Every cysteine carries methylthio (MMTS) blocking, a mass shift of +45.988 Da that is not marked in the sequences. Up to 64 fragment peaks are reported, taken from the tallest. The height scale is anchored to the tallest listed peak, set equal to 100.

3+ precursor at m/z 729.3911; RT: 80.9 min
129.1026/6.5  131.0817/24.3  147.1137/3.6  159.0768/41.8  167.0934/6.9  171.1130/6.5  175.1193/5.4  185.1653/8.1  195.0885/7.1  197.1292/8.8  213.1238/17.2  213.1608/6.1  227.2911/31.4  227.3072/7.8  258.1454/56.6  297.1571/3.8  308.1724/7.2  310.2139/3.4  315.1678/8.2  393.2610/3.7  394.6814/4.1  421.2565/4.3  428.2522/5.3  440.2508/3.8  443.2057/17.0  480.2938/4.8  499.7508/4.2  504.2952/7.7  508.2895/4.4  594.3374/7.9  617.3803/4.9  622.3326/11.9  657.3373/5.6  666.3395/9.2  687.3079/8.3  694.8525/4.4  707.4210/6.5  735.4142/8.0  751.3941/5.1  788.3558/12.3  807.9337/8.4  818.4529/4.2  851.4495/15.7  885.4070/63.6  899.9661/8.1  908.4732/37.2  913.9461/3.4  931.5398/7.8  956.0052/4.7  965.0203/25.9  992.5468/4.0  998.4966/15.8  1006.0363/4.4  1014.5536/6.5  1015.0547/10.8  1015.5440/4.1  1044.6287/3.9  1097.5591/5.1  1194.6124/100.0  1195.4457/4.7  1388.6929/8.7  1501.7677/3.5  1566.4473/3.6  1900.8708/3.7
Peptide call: SAVLNSLIGHPVLPTGEN(-17.03)GATR [more likely than not]
Measured neutral mass: 2185.151 Da
Peak assignments:
m/z 131.0817: a2
m/z 159.0768: b2
m/z 167.0934: int. GH-CO
m/z 171.1130: int. AV
m/z 175.1193: y1
m/z 185.1653: int. VL-CO
m/z 195.0885: int. GH
m/z 197.1292: int. PV
m/z 213.1608: int. VL
m/z 258.1454: b3
m/z 297.1571: int. LNS-H2O
m/z 308.1724: int. IGH
m/z 310.2139: int. PVL
m/z 315.1678: int. LNS
m/z 394.6814: y8++
m/z 421.2565: int. LIGH
m/z 428.2522: int. LNSL
m/z 443.2057: y9++
m/z 499.7508: y10++
m/z 657.3373: y13-H2O++
m/z 666.3395: y13++
m/z 687.3079: y7
m/z 694.8525: y14++
m/z 751.3941: y15++
m/z 788.3558: y8
m/z 807.9337: y16++
m/z 851.4495: y17++
m/z 885.4070: y9
m/z 899.9661: y18-NH3++
m/z 908.4732: y18++
m/z 956.0052: b20++
m/z 965.0203: y19++
m/z 992.5468: b10
m/z 998.4966: y10
m/z 1006.0363: y20-NH3++
m/z 1014.5536: y20++
m/z 1015.0547: y20++ M+1
m/z 1097.5591: y11
m/z 1194.6124: y12
m/z 1388.6929: y14
m/z 1501.7677: y15

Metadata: Sample from Arabidopsis thaliana. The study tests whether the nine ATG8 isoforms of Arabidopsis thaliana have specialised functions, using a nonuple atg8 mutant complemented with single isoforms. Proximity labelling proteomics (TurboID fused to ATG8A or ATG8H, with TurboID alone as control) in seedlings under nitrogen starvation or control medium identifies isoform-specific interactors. Recorded for this sample: strain: Col-0; material: seedlings, 7-day-old; extract: streptavidin pull-down of biotinylated proteins, on-bead trypsin digest. Digestion was done with trypsin. For these measurements the instrument was Orbitrap Exploris 480 and fragmentation was done by HCD.